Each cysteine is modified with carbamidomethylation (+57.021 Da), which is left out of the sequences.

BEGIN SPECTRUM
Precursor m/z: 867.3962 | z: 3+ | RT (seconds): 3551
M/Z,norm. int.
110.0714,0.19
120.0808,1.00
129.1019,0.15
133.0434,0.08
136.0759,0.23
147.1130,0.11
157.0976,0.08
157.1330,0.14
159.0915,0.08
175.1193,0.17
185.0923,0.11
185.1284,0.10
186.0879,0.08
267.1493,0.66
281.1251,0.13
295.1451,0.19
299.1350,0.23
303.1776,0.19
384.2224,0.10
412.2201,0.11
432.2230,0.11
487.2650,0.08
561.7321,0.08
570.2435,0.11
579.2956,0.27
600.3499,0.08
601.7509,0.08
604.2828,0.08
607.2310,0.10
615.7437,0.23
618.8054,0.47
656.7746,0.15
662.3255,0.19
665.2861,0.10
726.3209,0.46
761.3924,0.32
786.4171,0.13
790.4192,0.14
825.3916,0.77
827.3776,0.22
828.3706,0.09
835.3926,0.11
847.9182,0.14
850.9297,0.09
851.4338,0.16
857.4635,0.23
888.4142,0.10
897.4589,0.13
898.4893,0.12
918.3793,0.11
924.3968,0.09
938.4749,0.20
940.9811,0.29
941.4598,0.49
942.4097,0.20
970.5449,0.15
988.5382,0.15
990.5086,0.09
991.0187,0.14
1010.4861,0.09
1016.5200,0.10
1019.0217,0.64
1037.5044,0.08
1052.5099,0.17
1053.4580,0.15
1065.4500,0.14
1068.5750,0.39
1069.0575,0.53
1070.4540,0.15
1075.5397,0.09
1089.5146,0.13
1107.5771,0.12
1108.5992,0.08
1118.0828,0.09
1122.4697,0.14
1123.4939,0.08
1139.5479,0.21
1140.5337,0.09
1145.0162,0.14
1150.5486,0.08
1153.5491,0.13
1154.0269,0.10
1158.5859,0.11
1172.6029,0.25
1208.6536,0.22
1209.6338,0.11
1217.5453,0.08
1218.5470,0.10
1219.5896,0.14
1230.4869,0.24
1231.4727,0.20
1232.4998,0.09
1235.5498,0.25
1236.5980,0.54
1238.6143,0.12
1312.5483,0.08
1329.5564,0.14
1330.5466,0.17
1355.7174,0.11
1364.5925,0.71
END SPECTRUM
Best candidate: FFQENDHFGLEPSNIVM[Oxidation]FEQR
Probability correct: 0.90
Lower-ranked matches: none close
Modified residues: oxidation on M17 | Formula: C117H166N30O36S | Mass error: -5.2 ppm | Intensity explained: 49% | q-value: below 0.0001 | Observed mass: 2599.167 Da
Fragment matches:
m/z 175.1193: y(1)
m/z 303.1776: y(2)
m/z 432.2230: y(3)
m/z 579.2956: y(4)
m/z 726.3209: y(5)
m/z 825.3916: y(6)
m/z 938.4749: y(7)
m/z 1052.5099: y(8)
m/z 1139.5479: y(9)
m/z 1236.5980: y(10)
m/z 618.8054: y(10) 2+
m/z 1089.5146: y(18) 2+
m/z 1153.5491: y(19) 2+
m/z 295.1451: b(2)
m/z 918.3793: b(7)
m/z 1065.4500: b(8)
m/z 1122.4697: b(9)
m/z 561.7321: b(9) 2+
m/z 1235.5498: b(10)
m/z 1364.5925: b(11)
m/z 888.4142: b(15) 2+
m/z 662.3255: y(5)-CH4SO
m/z 761.3924: y(6)-CH4SO
m/z 1172.6029: y(10)-CH4SO
m/z 1219.5896: y(10)-NH3
m/z 1145.0162: y(19)-NH3 2+
m/z 1218.5470: y(20)-NH3 2+
m/z 1217.5453: b(10)-H2O
m/z 267.1493: a(2)
m/z 157.0976: internal PS-CO
m/z 185.0923: internal PS
m/z 281.1251: internal PSN-H2O
m/z 299.1350: internal PSN
m/z 412.2201: internal PSNI
m/z 110.0714: immonium H
m/z 120.0808: immonium F
Probable co-eluting peptide: ANEFHDINCEVVGVSVDSHFTHLAWINTPR/4 at m/z 866.92, with b(2) 186.0879, y(4) 487.2650, y(5) 600.3499, y(7) 857.4635, y(8) 970.5449, y(10) 1208.6536, b(10) 1230.4869, b(11) 1329.5564, y(11) 1355.7174

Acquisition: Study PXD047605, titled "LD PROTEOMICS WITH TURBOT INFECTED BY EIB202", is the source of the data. Sample source (organism): Scophthalmus maximus. The sample: material: liver lipid droplets; time: 48 hours post-injection; treatment: PBS injection (control). Proteins were cut into peptides with trypsin. Note that the data were acquired on Q Exactive HF with HCD fragmentation.